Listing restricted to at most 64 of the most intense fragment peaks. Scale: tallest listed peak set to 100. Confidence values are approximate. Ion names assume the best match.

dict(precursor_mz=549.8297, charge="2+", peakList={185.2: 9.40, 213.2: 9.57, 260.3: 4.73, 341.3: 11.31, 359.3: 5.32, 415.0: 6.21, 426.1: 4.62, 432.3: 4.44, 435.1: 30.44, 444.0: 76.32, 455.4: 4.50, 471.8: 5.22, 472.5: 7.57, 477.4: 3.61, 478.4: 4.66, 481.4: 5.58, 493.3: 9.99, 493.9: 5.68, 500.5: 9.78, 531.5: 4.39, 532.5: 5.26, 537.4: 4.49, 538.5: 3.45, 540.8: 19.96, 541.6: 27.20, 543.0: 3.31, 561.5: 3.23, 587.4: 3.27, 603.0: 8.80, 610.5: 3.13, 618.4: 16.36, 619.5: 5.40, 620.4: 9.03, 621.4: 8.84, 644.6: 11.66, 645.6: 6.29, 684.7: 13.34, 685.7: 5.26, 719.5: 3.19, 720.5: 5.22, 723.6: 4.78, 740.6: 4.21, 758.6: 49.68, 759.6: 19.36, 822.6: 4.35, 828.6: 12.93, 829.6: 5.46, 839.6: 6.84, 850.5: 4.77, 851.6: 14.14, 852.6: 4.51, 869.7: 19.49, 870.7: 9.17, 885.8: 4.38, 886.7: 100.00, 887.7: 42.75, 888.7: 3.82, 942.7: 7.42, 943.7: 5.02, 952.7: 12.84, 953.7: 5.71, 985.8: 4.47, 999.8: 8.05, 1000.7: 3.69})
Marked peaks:
| m/z | ion |
|---|---|
| 260.3 | y2 |
| 359.3 | y3 |
| 472.5 | y4 |
| 587.4 | y5 |
| 644.6 | y6 |
| 758.6 | y7 |
| 886.7 | y8 |
| 444.0 | y8 2+ |
| 985.8 | y9 |
| 493.3 | y9 2+ |
| 213.2 | b2 |
| 341.3 | b3 |
| 839.6 | b8 |
| 952.7 | b9 |
| 869.7 | y8-NH3 |
| 435.1 | y8-H2O 2+ |
| 610.5 | b6-NH3 |
| 723.6 | b7-NH3 |
| 822.6 | b8-NH3 |
| 185.2 | a2 |
| 540.8 | p-H2O 2+ |
| 645.6 | y6 13C |
| 759.6 | y7 13C |
| 870.7 | y8-NH3 13C |
| 887.7 | y8 13C |
| 953.7 | b9 13C |
Sequence: IVQNGDIVLK (prob. 99%)
PTMs: none
Elemental formula: C49H87N13O15
Precursor error: +0.4 ppm
Explained intensity: 65%

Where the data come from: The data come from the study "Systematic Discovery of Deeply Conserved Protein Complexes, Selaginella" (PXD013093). Organism(s): Selaginella moellendorffii. Experimental condition: run type: fraction series; material: green tissue; extract: native protein extract, size exclusion chromatography; fraction: SEC fraction 26. Proteolytic enzyme: trypsin. These spectra were measured on Orbitrap Fusion Lumos. MS2 resolution: low (0.5 m/z tolerance).